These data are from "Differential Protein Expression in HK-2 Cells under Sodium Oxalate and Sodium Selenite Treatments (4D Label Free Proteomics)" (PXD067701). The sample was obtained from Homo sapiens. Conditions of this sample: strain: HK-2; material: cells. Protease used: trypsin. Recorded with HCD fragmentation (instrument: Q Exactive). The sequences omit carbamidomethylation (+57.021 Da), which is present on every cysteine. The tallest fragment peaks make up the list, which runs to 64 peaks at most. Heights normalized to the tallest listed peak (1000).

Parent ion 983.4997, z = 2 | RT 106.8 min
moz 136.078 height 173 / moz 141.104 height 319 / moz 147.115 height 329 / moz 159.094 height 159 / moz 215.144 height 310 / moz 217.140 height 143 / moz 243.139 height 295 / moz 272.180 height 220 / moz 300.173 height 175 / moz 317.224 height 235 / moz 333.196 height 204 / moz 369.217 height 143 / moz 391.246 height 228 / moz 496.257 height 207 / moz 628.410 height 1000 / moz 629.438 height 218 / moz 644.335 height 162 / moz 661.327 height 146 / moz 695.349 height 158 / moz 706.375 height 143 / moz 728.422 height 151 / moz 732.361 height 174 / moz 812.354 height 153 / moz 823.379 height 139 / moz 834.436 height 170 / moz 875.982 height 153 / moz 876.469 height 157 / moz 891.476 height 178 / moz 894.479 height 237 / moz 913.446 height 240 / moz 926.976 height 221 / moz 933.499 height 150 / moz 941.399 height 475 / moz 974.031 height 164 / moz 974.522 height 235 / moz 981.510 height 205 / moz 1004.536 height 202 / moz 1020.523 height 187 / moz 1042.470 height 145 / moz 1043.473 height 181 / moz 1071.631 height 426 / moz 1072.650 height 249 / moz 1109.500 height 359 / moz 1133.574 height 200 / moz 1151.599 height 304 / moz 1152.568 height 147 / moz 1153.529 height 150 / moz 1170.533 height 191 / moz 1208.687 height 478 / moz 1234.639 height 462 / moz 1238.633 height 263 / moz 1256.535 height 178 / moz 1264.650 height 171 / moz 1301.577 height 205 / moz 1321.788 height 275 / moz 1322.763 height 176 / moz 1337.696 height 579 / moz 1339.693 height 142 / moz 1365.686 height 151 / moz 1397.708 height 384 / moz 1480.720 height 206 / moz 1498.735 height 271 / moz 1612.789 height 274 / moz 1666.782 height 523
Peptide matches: {"IWGEDTLMEYLENPKK": "very strong"}
Theoretical neutral mass: 1964.9554 Da
Precursor error: +15.0 ppm
Bond coverage: 8 of 15
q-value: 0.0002
From protein: Cytochrome c (CYCS, P99999)
Protein positions: 59-74
Protein's organism: Homo sapiens
Identified fragments: imm. Y at 136.078; y1 at 147.115; imm. W at 159.094; a2 at 272.180; b2 at 300.173; y6 at 728.422; y12-NH3²⁺ at 732.361; y7 at 891.476; y8 at 1020.523; y9-H2O at 1133.574; y10 at 1264.650; y11 at 1365.686; y12 at 1480.720; y14 at 1666.782